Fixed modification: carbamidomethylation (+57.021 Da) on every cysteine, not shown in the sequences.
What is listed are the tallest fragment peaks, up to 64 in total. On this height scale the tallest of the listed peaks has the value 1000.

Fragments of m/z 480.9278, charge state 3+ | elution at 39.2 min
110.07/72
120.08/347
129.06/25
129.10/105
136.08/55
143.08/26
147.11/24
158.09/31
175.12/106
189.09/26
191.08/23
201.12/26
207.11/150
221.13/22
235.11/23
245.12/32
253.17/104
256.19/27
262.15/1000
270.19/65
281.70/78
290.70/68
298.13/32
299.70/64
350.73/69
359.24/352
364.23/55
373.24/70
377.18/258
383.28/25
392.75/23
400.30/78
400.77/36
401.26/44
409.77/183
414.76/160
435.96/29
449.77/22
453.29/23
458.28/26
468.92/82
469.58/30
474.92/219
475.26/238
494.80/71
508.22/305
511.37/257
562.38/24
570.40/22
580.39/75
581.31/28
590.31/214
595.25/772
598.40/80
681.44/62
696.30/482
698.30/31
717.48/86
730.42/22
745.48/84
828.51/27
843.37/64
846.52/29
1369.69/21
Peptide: LRLKSFTSMDSR (0.99)
Mods: none | Chemical formula: C61H105N19O19S | Error: +4.2 ppm | Share of listed intensity explained: 77% | Backbone bonds with an ion: 10 of 11 | Taxon: Homo sapiens | Precursor neutral mass: 1439.762 Da | Stretches of unproven order: L1-R2
Identified fragments:
ion	m/z
immonium F	120.08
y1-NH3	158.09
y1	175.12
int TS	189.09
int SF-CO	207.11
int SF	235.11
y2-NH3	245.12
b2-NH3	253.17
b4²⁺	256.19
y2	262.15
b2	270.19
b5-H2O²⁺	290.70
y5²⁺	298.13
b5²⁺	299.70
b6-H2O²⁺	364.23
b6²⁺	373.24
y3	377.18
b3	383.28
b7-H2O²⁺	414.76
b8-H2O²⁺	458.28
precursor-H2O³⁺	474.92
precursor-H2O³⁺ M+1	475.26
y4	508.22
b4	511.37
b5-H2O	580.39
b10-H2O²⁺	581.31
b10²⁺	590.31
y5	595.25
b5	598.40
y6	696.30
a6	717.48
b6	745.48
b7-H2O	828.51
y7	843.37
b7	846.52

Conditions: The sample derives from Homo sapiens. Peptides were produced with trypsin as the protease. Fragmented using HCD.